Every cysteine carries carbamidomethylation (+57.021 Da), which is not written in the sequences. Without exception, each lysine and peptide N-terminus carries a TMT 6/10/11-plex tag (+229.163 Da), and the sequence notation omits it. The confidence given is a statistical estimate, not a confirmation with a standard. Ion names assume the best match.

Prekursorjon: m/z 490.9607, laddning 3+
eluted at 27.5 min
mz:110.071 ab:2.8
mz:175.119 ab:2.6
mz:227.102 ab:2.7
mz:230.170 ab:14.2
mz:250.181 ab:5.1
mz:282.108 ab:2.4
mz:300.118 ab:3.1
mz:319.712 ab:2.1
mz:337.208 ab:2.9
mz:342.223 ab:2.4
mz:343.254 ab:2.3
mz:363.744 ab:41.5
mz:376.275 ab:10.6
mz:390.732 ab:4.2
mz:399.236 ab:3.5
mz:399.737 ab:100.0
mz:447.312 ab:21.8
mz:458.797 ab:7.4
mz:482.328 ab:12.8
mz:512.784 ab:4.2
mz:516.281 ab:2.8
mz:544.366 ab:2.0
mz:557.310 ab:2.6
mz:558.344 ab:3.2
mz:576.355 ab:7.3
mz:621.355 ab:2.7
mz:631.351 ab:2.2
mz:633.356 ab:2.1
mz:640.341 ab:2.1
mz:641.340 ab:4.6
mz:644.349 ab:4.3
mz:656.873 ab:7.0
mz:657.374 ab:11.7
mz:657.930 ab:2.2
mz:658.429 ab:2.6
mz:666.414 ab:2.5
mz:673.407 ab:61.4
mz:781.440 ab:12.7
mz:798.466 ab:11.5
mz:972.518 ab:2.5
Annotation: 376.275 (y1 +K), 447.312 (y2 +A), 576.355 (y3 +E), 673.407 (y4 +P), 337.208 (y4^2), 972.518 (y7 +PSD), 343.254 (b1 +L), 250.181 (b2^2 +R), 342.223 (b4^2 +PS), 798.466 (b5 +D), 399.737 (b5^2), 512.784 (b7^2 +PE), 558.344 (y3-H2O), 482.328 (b2-NH3), 666.414 (b4-NH3), 781.440 (b5-NH3), 390.732 (b5-H2O^2), 227.102 (internal PE), 282.108 (internal PSD-H2O), 300.118 (internal PSD), 230.170 (whole tag)
Likeliest peptide: LRPSDPEAK, 0.99
Modifications: only the fixed ones; Chemical formula: C59[13C]8H113N15[15N]2O19; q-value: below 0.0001; Protein: Peroxisomal acyl-coenzyme A oxidase 2 (Acox2, Q9QXD1); Protein positions: 328-336; Species: Mus musculus; Observed mass: 1469.860 Da

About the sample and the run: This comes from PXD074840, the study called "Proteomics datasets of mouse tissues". Sample: Mus musculus. The protease here was trypsin. Instrument: Orbitrap Exploris 240 (fragmentation by HCD).